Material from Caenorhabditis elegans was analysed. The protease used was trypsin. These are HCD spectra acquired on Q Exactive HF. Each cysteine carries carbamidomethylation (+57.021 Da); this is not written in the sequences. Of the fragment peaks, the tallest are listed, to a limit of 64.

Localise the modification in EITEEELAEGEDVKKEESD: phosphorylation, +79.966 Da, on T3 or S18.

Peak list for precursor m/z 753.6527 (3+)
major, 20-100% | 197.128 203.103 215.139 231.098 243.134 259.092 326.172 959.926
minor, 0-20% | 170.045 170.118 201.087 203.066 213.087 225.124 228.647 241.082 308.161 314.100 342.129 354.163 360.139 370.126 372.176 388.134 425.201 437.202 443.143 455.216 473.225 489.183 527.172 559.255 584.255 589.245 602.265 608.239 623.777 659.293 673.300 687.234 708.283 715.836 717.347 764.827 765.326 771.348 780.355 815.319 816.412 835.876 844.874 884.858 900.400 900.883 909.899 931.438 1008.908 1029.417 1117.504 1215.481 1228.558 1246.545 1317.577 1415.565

The site turns out to be S18: EITEEELAEGEDVKKEES[+79.9663]D. The assignment to S18 agrees with y12++ at 708.283, y10 at 1215.481 and y12 at 1415.565, while the assignment to T3 does not.

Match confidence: almost certain, 99%
Fragment assignments: 215.139 is a2 | 231.098 is internal TE | 326.172 is b3-H2O | 259.092 is internal EE | 203.103 is internal TE-CO | 959.926 is y17-H3PO4++ | 243.134 is b2 | 659.293 is y12-H3PO4++ | 360.139 is internal TEE | 1117.504 is y10-H3PO4 | 844.874 is y15-H3PO4++ | 213.087 is internal TE-H2O | 241.082 is internal EE-H2O | 1317.577 is y12-H3PO4 | 225.124 is b2-H2O | 1246.545 is y11-H3PO4 | 717.347 is y6-H3PO4 | 715.836 is y13-H3PO4++ | 489.183 is internal TEEE | 455.216 is b4-H2O | 589.245 is y5-H3PO4 | 1215.481 is y10 | 372.176 is internal EEL | 931.438 is y8-H3PO4 | 708.283 is y12++ | 780.355 is y14-H3PO4++ | 201.087 is internal AE | 559.255 is y10-H3PO4++ | 765.326 is y13++ 13C | 1415.565 is y12 | 623.777 is y11-H3PO4++ | 388.134 is internal EEE | 342.129 is internal TEE-H2O | 764.827 is y13++ | 584.255 is b5-H2O | 370.126 is internal EEE-H2O | 203.066 is y2-H3PO4 | 815.319 is y6 | 608.239 is y10++ | 1008.908 is y17++ | 602.265 is b5 | 884.858 is y15-H2O++ | 816.412 is y7-H3PO4 | 1029.417 is y8 | 473.225 is b4